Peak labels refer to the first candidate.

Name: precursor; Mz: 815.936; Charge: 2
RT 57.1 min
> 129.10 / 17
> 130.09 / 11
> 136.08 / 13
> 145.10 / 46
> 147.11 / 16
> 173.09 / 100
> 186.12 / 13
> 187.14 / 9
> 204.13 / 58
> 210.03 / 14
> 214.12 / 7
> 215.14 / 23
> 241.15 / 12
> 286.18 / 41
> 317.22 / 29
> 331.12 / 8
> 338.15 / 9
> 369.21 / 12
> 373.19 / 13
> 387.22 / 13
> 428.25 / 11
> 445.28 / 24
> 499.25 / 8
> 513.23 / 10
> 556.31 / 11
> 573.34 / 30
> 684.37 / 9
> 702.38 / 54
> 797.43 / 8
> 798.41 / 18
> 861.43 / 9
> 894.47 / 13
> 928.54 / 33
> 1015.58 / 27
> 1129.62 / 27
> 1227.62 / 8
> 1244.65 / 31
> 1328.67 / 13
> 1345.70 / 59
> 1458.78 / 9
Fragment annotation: {"y1 +K": 147.11, "y2 +G": 204.13, "y3 +L": 317.22, "y4 +Q": 445.28, "y5 +Q": 573.34, "y6 +E": 702.38, "y8 +II": 928.54, "y9 +S": 1015.58, "y10 +N": 1129.62, "y11 +D": 1244.65, "y12 +T": 1345.70, "y13 +I": 1458.78, "b2 +TA": 173.09, "b3 +I": 286.18, "b4 +T": 387.22, "y1-H2O": 129.10, "y1-NH3": 130.09, "y2-H2O": 186.12, "y4-NH3": 428.25, "y5-NH3": 556.31, "y6-H2O": 684.37, "y11-NH3": 1227.62, "y12-NH3": 1328.67, "b4-H2O": 369.21, "a2": 145.10, "int IT-CO": 187.14, "int IT": 215.14, "int TDN": 331.12, "int IEQQ": 499.25}
Rank 1: TAITDNSIIEQQLGK
Est. probability: 0.99
Modifications: none
Calculated monoisotopic mass: 1629.8574 Da
Intensity explained: 86%
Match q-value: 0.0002
Observed mass: 1629.857 Da
Order taken from the database: T1-A2

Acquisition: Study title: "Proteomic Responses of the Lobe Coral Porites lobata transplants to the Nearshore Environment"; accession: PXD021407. The sample was taken from Porites lobata. Reciprocal transplant experiment with lobe coral colonies from a polluted nearshore site and a less polluted offshore site, testing whether the populations are locally adapted. Fragments of three colonies per population were back- or cross-transplanted for 30 days (4 origin-by-site treatments) and the coral host proteome was compared. Conditions of this sample: material: coral fragment; extract: host S9 post-mitochondrial protein fraction, tryptic digest. Cleaved with trypsin. Spectra were recorded on Q Exactive using HCD fragmentation.